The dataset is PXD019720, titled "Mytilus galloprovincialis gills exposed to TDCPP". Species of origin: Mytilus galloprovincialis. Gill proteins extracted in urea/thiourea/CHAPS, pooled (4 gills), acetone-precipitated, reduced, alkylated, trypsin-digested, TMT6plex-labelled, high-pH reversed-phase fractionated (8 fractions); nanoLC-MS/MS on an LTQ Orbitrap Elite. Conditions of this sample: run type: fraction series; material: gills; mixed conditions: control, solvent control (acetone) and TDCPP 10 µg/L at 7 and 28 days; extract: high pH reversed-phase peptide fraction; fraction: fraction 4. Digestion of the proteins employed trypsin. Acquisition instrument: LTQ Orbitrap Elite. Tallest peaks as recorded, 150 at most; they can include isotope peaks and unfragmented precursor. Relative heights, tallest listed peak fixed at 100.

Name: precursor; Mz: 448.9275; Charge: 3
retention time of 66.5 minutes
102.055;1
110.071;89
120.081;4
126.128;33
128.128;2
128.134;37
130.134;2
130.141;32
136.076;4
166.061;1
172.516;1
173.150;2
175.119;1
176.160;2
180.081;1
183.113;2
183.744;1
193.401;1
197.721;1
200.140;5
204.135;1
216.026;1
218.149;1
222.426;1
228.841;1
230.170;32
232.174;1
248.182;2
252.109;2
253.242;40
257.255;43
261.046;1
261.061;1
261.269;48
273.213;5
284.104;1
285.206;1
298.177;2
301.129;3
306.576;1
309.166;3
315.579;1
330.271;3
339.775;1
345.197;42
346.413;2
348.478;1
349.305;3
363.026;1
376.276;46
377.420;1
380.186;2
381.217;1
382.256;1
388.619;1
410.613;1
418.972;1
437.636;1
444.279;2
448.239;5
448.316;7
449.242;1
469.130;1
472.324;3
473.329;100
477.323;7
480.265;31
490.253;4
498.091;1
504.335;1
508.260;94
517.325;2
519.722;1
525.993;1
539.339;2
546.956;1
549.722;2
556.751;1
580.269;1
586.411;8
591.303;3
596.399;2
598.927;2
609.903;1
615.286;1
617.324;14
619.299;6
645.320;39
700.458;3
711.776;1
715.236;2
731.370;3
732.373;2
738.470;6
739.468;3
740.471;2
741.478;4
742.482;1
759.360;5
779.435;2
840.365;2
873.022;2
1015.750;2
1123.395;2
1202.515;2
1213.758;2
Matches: {"(tmt)-DYHNLPK(tmt)": "99%"}
Modifications: a TMT 6/10/11-plex tag on the N-terminus and a TMT 6/10/11-plex tag on K7; Calculated monoisotopic mass: 1343.7603 Da; Share of listed intensity explained: 69%; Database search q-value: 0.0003
Peak labels: y1 at 376.276, y2 at 473.329, y3 at 586.411, y4 at 700.458, b1 at 345.197, b2 at 508.260, b3 at 645.320, b4 at 759.360, b4(2+) at 380.186, b2-18 at 490.253, a2 at 480.265, a3 at 617.324, a4 at 731.370, int. HN at 252.109, int. YH at 301.129, immonium H at 110.071, immonium Y at 136.076, whole tag at 230.170, reporter ion at 126.128, reporter ion at 128.128, reporter ion at 128.134, reporter ion at 130.134, reporter ion at 130.141, a4 isotope at 732.373